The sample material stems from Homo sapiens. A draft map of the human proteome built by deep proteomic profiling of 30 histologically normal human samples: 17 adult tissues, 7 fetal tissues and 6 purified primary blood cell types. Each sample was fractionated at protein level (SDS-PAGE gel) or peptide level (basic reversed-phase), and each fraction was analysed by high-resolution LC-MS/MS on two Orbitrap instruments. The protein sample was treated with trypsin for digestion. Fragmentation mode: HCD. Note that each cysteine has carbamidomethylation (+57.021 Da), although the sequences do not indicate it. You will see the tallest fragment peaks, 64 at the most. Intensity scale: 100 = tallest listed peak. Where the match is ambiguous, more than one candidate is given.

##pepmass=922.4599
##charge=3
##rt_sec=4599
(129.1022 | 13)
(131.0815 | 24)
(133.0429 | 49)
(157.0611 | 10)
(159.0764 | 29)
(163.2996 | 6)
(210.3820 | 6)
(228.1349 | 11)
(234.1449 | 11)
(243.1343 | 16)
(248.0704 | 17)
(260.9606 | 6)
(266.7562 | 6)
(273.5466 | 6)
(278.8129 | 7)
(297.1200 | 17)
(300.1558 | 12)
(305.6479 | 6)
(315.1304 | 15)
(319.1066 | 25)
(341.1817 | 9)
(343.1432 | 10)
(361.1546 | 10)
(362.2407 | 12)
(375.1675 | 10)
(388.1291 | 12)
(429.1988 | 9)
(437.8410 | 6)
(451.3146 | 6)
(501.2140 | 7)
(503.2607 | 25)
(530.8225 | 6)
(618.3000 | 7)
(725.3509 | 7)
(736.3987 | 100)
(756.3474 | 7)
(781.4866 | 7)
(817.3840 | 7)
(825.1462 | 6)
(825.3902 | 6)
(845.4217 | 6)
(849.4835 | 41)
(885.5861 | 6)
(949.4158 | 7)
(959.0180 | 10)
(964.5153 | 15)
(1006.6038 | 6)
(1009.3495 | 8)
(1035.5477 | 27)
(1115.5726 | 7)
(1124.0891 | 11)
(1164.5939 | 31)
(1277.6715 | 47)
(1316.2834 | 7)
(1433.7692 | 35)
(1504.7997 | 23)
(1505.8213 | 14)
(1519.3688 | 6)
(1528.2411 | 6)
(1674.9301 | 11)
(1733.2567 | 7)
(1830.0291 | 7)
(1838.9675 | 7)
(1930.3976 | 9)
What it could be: {"SACSLESNLEGLAGVLEADLPNYKSK": "99%"}
Chemical formula: C118H193N31O43S
Calculated monoisotopic mass: 2764.3589 Da
Precursor error: -0.4 ppm
Bonds covered: 15 of 25
Protein match: Nuclear cap-binding protein subunit 1 (NCBP1, Q09161)
Protein positions: 42-67
Taxon: Homo sapiens
Measured neutral mass: 2764.358 Da
Stretches of unproven order: S1-A2, S4-L5, E6-N8, L9-E10, G11-L12, G14-V15, P21-Y23, S25-K26
Interpreted peaks: 234.1449 (y2+ +SK) | 362.2407 (y3+ +K) | 736.3987 (y6+ +PNY) | 849.4835 (y7+ +L) | 964.5153 (y8+ +D) | 1035.5477 (y9+ +A) | 1164.5939 (y10+ +E) | 1277.6715 (y11+ +L) | 1433.7692 (y13+ +GV) | 1504.7997 (y14+ +A) | 1674.9301 (y16+ +GL) | 959.0180 (y18++ +LE) | 1124.0891 (y21++ +ESN) | 159.0764 (b2+ +SA) | 319.1066 (b3+ +C) | 129.1022 (y1-H2O+) | 1115.5726 (y21-NH3++) | 388.1291 (b4-H2O+) | 501.2140 (b5-H2O+) | 131.0815 (a2+) | 228.1349 (internal NL) | 243.1343 (internal LE) | 248.0704 (internal CS) | 300.1558 (internal LEG) | 343.1432 (internal CSL-H2O) | 361.1546 (internal CSL) | 375.1675 (internal PNY) | 429.1988 (internal LEAD) | 503.2607 (internal PNYK) | 133.0429 (imm(C(cam)))